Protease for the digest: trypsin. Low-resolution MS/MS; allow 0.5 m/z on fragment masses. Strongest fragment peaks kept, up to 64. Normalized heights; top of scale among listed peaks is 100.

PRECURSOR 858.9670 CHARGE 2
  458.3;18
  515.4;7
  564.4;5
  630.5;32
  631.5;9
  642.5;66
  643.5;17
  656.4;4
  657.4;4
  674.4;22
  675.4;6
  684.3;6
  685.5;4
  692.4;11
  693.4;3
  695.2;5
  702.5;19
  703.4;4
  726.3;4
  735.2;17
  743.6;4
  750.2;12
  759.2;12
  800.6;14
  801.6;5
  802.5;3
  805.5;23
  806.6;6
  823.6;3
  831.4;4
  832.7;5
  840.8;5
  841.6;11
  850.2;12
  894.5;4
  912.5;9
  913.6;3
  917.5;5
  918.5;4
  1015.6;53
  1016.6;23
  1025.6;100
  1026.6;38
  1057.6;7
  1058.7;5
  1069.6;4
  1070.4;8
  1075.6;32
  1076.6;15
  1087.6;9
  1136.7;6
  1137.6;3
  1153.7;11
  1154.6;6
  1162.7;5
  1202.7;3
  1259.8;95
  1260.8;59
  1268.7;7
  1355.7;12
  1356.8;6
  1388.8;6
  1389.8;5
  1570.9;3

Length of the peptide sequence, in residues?
The peptide has 15 residues.

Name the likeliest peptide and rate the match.
1. LSQEPFPLYPGEVLK, probability 99%

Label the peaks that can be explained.
- y11, 1259.8
- y6, 642.5
- y11 iso1, 1260.8
- y9, 1015.6
- y11 2+, 630.5
- b9, 1075.6
- y7, 805.5
- y9 iso1, 1016.6
- a6, 674.4
- b6, 702.5
- b4, 458.3
- y6 iso1, 643.5
- b9 iso1, 1076.6
- y13 2+, 759.2
- precursor-H2O 2+, 850.2
- y13-H2O 2+, 750.2
- b8, 912.5
- b9-H2O, 1057.6
- y7 iso1, 806.6
- y12, 1388.8
- b6-H2O, 684.3
- y10, 1162.7
- y12 iso1, 1389.8
- b6 iso1, 703.4
- b8-H2O, 894.5
- b8 iso1, 913.6
- b14, 1570.9

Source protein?
Major vault protein (CGI_10024475, K1QQR1), residues 94 to 108.

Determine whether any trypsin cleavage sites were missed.
There are none.

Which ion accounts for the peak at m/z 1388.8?
The m/z 1388.8 peak is y12, meaning the last 12 residues (EPFPLYPGEVLK), charge 1+.

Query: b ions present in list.
b4, b6, b8, b9 and b14.